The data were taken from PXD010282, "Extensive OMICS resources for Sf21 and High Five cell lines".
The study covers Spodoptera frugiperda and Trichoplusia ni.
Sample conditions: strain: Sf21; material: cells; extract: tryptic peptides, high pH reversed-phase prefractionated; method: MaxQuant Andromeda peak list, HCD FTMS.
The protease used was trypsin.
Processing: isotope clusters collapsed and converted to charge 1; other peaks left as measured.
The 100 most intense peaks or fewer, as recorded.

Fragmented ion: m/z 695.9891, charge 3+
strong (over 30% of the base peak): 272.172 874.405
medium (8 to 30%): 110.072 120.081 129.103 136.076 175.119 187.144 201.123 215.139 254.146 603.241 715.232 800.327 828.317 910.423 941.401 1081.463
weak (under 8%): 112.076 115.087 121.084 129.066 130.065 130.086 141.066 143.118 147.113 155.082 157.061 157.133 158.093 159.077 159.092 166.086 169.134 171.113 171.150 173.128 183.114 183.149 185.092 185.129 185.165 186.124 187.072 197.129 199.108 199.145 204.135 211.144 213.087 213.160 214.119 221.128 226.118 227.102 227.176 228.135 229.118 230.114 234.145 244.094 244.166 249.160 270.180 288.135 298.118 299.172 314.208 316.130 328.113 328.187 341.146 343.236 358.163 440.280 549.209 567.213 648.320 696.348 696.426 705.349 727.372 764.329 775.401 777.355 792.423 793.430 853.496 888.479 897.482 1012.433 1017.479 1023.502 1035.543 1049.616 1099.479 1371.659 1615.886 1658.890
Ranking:
1. AEHDM[Oxidation]DLIASLPENFDPR (prob. 99%)
Modified residues: oxidation on M5; Monoisotopic mass: 2084.9473 Da; Error: -0.9 ppm
Annotated peaks:
* 272.172 = y2
* 874.405 = y7
* 120.081 = immonium F
* 828.317 = b7
* 175.119 = y1
* 715.232 = b6
* 800.327 = a7
* 603.241 = int PENFD
* 941.401 = b8
* 1081.463 = b10-18
* 201.123 = int SL
* 110.072 = immonium H
* 229.118 = int DL
* 183.114 = int SL-18
* 227.102 = int PE
* 1012.433 = b9
* 213.087 = int DP
* 199.108 = int PE-28
* 173.128 = int SL-28
* 341.146 = int PEN
* 185.129 = int IA
* 648.320 = y5
* 183.149 = int LP-28
* 777.355 = y6
* 159.077 = int AS
* 185.092 = int DP-28
* 158.093 = y1-17
* 121.084 = immonium F isotope
* 157.133 = int IA-28
* 141.066 = int AS-18
* 227.176 = int LI
* 244.094 = int EN
* 1099.479 = b10
* 211.144 = int LP